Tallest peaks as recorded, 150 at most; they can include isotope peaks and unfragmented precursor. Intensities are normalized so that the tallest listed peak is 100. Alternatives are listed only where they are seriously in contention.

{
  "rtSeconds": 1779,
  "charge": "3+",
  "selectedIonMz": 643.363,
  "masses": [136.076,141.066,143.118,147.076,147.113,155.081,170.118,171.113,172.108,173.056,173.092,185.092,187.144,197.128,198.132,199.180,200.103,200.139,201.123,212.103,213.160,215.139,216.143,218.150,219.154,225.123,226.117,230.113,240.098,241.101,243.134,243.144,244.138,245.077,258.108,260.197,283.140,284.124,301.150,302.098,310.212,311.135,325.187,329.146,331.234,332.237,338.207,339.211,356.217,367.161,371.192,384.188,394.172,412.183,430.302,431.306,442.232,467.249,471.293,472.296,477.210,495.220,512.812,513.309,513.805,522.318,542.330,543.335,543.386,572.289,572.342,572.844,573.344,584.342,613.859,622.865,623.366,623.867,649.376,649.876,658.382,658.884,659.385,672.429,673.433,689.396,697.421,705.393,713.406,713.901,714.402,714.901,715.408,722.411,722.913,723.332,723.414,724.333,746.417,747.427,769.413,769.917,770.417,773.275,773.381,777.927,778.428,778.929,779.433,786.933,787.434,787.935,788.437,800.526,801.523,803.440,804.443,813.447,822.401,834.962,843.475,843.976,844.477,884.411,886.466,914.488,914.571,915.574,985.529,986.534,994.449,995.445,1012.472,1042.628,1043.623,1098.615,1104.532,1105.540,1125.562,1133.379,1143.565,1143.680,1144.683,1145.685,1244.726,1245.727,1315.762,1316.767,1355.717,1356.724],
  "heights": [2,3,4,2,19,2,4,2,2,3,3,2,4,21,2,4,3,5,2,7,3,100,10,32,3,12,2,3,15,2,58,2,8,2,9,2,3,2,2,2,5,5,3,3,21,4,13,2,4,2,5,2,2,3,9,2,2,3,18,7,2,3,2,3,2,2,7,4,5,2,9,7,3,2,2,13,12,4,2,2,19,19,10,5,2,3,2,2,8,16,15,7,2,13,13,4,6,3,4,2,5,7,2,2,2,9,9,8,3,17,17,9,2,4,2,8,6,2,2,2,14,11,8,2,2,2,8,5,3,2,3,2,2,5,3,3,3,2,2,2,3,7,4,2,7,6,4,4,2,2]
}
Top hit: ELLEQATTQNKEIVLAK
Certainty: 0.99
PTMs: none; Chemical formula: C84H146N22O29; Share of listed intensity explained: 76%; Backbone bonds with an ion: 15 of 16; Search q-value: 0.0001; Taxon: Coprothermobacter proteolyticus
Ion assignments: y1 = 147.113, y2 = 218.150, y3 = 331.234, y4 = 430.302, y5 = 543.386, y6 = 672.429, y7 = 800.526, y8 = 914.571, y9 = 1042.628, y10 = 1143.680, y10^2 = 572.342, y11 = 1244.726, y11^2 = 622.865, y12 = 1315.762, y12^2 = 658.382, y13^2 = 722.411, y14^2 = 786.933, y15^2 = 843.475, b2 = 243.134, b3 = 356.217, y2-18 = 200.139, y2-17 = 201.123, y9-18^2 = 512.812, y11-18^2 = 613.859, y12-18^2 = 649.376, y13-18^2 = 713.406, y13-17^2 = 713.901, y14-18^2 = 777.927, y15-17^2 = 834.962, b2-18 = 225.123, b3-18 = 338.207, b4-18 = 467.249, a2 = 215.139, int AT-18 = 155.081, int QA-28 = 172.108, int AT = 173.092, int QA = 200.103, int TQ-18 = 212.103, int IV = 213.160, int TQ = 230.113, int EQ-18 = 240.098, int NK = 243.144, int EQ = 258.108, int EQA-18 = 311.135, int EQA = 329.146, int LEQ = 371.192, int LEQA = 442.232, a2 13C = 216.143, y2 13C = 219.154, int EQ-18 13C = 241.101, b2 13C = 244.138, y3 13C = 332.237, b3-18 13C = 339.211, y4 13C = 431.306, y10^2 13C = 572.844, y10^2 13C2 = 573.344, y11^2 13C = 623.366, y11^2 13C2 = 623.867, y12-18^2 13C = 649.876, y12^2 13C = 658.884, y12^2 13C2 = 659.385, y6 13C = 673.433, y13-17^2 13C = 714.402, y13-17^2 13C2 = 714.901, y13-17^2 13C3 = 715.408, y13^2 13C = 722.913, y13^2 13C2 = 723.414, y14-18^2 13C = 778.428, y14-18^2 13C2 = 778.929, y14-18^2 13C3 = 779.433, y14^2 13C = 787.434, y14^2 13C2 = 787.935, y14^2 13C3 = 788.437, y7 13C = 801.523, y15^2 13C = 843.976, y15^2 13C2 = 844.477, y8 13C = 915.574, y9 13C = 1043.623, y10 13C = 1144.683, y10 13C2 = 1145.685, y11 13C = 1245.727, y12 13C = 1316.767
Likely co-fragmented peptide: DKGYSTAVGDEGGFAPNLK, 3+, precursor 642.65. Ions: y2 = 260.197, b3 = 301.150, y4 = 471.293, y5 = 542.330, y6 = 689.396, b7 = 723.332, y7 = 746.417, y8 = 803.440, b8 = 822.401, b10 = 994.449, y11 = 1104.532

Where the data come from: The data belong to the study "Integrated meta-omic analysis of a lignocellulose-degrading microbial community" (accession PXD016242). Experimental condition: organism: SEM1b microbial consortium (Ruminiclostridium thermocellum, Coprothermobacter proteolyticus, Methanothermobacter thermautotrophicus and others); material: cells from culture; medium: spruce cellulose medium; time: 23 h. The peptides come from proteins digested with trypsin. The spectra come from Q Exactive, and fragmentation was by HCD.